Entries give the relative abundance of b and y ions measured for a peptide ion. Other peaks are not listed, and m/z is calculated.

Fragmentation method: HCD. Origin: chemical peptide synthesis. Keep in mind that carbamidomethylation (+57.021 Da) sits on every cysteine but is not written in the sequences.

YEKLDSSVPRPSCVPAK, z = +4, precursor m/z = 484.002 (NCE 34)
(147.113,0.183) y1
(211.108,0.027) b3²⁺
(218.150,0.044) y2
(293.113,0.041) b2
(315.203,0.335) y3
(325.163,0.016) b5²⁺
(337.852,0.019) y9³⁺
(379.697,0.014) y7²⁺
(421.208,0.013) b3
(506.274,1.000) y9²⁺
(547.631,0.020) y15³⁺
(599.324,0.103) y11²⁺
(642.840,0.057) y12²⁺
(649.319,0.080) b5
(700.354,0.088) y13²⁺
(736.351,0.025) b6
(756.896,0.101) y14²⁺
(758.387,0.050) y7
(823.383,0.084) b7
(1011.540,0.023) y9

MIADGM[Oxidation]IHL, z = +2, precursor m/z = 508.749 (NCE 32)
(132.102,0.025) y1
(245.132,0.329) b2
(269.161,0.586) y2
(316.169,0.048) b3
(351.168,0.006) y6²⁺
(382.245,0.089) y3
(431.196,0.006) b4
(443.229,0.010) y8²⁺
(529.280,0.023) y4
(586.302,0.229) y5
(701.329,0.246) y6
(772.366,1.000) y7
(885.450,0.132) y8

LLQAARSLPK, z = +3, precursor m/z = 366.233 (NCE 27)
(147.113,0.076) y1
(227.175,0.139) b2
(244.166,0.623) y2
(300.695,0.009) y5²⁺
(336.214,0.031) y6²⁺
(355.234,0.010) b3
(370.724,0.024) b7²⁺
(371.732,0.225) y7²⁺
(435.761,1.000) y8²⁺
(444.282,0.018) y4
(475.793,0.007) b9²⁺
(492.303,0.947) y9²⁺
(600.383,0.044) y5
(653.409,0.013) b6
(671.420,0.120) y6
(740.441,0.242) b7
(742.457,0.386) y7
(870.516,0.041) y8

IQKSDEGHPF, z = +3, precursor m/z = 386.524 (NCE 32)
(166.086,0.031) y1
(242.150,0.032) b2
(263.139,1.000) y2
(400.198,0.022) y3
(457.219,0.065) y4
(457.277,0.013) b4
(458.712,0.033) y8²⁺
(586.262,0.052) y5
(701.289,0.051) y6
(788.321,0.230) y7
(916.416,0.014) y8

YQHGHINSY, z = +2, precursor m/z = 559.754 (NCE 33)
(182.081,0.558) y1
(269.113,0.719) y2
(292.129,0.456) b2
(312.138,0.202) b5²⁺
(368.680,0.133) b6²⁺
(383.156,0.081) y3
(414.193,0.079) y7²⁺
(425.701,0.694) b7²⁺
(429.188,0.328) b3
(469.217,0.468) b8²⁺
(478.223,0.111) y8²⁺
(486.210,0.120) b4
(623.268,1.000) b5
(633.299,0.179) y5
(690.321,0.256) y6
(736.353,0.377) b6
(827.379,0.683) y7
(850.395,0.243) b7
(937.427,0.125) b8

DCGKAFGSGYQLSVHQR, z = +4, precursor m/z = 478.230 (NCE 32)
(175.119,0.385) y1
(220.622,0.147) y3²⁺
(276.065,0.252) b2
(303.178,0.247) y2
(313.672,0.125) y5²⁺
(370.214,0.188) y6²⁺
(434.243,0.182) y7²⁺
(440.236,0.612) y3
(515.775,0.156) y8²⁺
(532.218,0.131) b5
(539.305,0.327) y4
(544.286,0.376) y9²⁺
(545.618,0.085) y15³⁺
(587.802,0.177) y10²⁺
(616.313,0.373) y11²⁺
(626.337,1.000) y5
(689.847,0.184) y12²⁺
(725.365,0.175) y13²⁺
(736.308,0.063) b7
(739.421,0.611) y6
(867.480,0.192) y7

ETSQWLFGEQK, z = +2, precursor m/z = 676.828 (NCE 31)
(147.113,0.076) y1
(231.098,0.118) b2
(275.171,0.196) y2
(404.214,0.054) y3
(446.188,0.041) b4
(454.237,0.005) y7²⁺
(461.235,0.617) y4
(518.267,0.004) y8²⁺
(608.304,1.000) y5
(632.267,0.049) b5
(721.388,0.787) y6
(745.352,0.026) b6
(892.420,0.004) b7
(907.467,0.787) y7
(949.441,0.004) b8
(1035.526,0.080) y8
(1122.558,0.260) y9
(1223.605,0.015) y10

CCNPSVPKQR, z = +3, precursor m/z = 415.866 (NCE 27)
(175.119,0.049) y1
(216.140,0.008) y3²⁺
(264.666,0.544) y4²⁺
(303.178,0.064) y2
(314.200,0.020) y5²⁺
(321.069,0.111) b2
(357.716,0.036) y6²⁺
(406.243,0.318) y7²⁺
(431.272,0.092) y3
(435.112,0.174) b3
(463.264,0.147) y8²⁺
(528.325,1.000) y4
(532.164,0.023) b4
(543.280,0.079) y9²⁺
(619.196,0.141) b5
(627.394,0.070) y5
(714.426,0.045) y6
(718.265,0.015) b6
(811.478,0.048) y7

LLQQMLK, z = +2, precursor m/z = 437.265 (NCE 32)
(147.113,0.368) y1
(227.175,0.270) b2
(260.197,0.297) y2
(324.181,0.011) y5²⁺
(355.234,0.052) b3
(380.723,0.058) y6²⁺
(391.237,0.430) y3
(519.296,0.358) y4
(614.333,0.074) b5
(647.354,1.000) y5
(760.439,0.845) y6

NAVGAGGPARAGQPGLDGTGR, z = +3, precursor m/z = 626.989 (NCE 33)
(175.119,0.021) y1
(186.087,0.217) b2
(232.140,0.005) y2
(285.156,0.171) b3
(333.188,0.002) y3
(342.177,0.020) b4
(386.701,0.044) y8²⁺
(390.210,0.233) y4
(413.214,0.009) b5
(461.746,0.003) b11²⁺
(505.237,0.028) y5
(554.286,0.002) b13²⁺
(592.810,0.005) y12²⁺
(618.321,0.014) y6
(675.342,0.027) y7
(676.855,0.060) y14²⁺
(695.347,0.021) b9
(705.366,0.076) y15²⁺
(733.877,0.290) y16²⁺
(769.395,0.131) y17²⁺
(772.395,0.117) y8
(773.890,0.002) b18²⁺
(797.906,1.000) y18²⁺
(824.414,0.015) b19²⁺
(847.440,0.243) y19²⁺
(852.924,0.003) b20²⁺
(882.959,0.008) y20²⁺
(900.453,0.005) y9
(922.485,0.019) b11
(957.475,0.020) y10
(979.507,0.005) b12
(1028.512,0.023) y11
(1107.565,0.012) b13